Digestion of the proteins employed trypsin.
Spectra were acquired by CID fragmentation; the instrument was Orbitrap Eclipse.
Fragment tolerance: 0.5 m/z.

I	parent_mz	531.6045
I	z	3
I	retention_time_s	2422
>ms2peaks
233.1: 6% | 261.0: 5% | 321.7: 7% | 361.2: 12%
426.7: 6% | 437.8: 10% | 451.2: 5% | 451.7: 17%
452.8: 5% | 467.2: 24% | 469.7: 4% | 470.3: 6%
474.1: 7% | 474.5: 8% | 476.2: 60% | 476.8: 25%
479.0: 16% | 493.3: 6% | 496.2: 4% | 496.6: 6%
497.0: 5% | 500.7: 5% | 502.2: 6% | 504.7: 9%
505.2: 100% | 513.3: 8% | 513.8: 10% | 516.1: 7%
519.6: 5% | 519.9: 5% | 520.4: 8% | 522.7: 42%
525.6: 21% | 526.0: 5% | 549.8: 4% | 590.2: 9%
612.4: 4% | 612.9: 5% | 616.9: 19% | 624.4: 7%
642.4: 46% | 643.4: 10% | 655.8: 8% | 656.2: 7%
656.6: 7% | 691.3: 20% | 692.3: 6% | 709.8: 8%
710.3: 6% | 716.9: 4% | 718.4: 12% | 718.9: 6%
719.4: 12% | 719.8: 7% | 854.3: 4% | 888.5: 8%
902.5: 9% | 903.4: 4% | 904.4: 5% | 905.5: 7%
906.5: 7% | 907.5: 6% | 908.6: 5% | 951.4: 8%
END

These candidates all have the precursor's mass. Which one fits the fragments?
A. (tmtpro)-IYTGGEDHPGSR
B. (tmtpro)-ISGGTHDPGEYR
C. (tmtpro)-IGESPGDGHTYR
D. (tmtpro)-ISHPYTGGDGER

The peptide is (tmtpro)-ISHPYTGGDGER (D).

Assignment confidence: 99%
Ions assigned:
361.2	y3
451.7	b5(2+)
467.2	y9-H2O(2+)
476.2	y4
502.2	b6(2+)
505.2	b2
525.6	prec-H2O(3+)
590.2	y6
616.9	b9(2+)
624.4	b3-H2O
642.4	b3
643.4	b3 M+1
691.3	y7
692.3	y7 M+1
854.3	y8
902.5	b5
903.4	b5 M+1
951.4	y9